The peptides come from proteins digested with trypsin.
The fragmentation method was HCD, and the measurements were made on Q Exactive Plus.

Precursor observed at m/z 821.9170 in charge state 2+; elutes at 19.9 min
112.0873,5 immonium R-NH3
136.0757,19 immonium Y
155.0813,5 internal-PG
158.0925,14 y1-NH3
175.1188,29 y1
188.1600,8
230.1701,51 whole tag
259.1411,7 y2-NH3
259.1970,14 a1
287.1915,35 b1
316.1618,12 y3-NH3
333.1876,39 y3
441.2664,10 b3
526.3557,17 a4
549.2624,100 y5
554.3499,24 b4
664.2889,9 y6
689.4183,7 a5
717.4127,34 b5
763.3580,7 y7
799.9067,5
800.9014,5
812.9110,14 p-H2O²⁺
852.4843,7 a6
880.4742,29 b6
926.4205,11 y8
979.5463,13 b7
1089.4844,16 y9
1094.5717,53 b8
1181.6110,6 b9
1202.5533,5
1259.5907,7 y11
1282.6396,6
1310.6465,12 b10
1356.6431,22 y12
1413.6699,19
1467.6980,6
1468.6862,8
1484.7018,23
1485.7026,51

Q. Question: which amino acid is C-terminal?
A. Arginine [R].

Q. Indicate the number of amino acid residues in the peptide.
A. Number of residues: 13.

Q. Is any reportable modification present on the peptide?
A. Yes, the peptide carries a TMT 6/10/11-plex tag on the N-terminus.

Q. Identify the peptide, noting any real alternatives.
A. (tmt)-GPGLYYVDSEGTR, probability 99%

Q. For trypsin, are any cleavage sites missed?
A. Missed cleavages: none.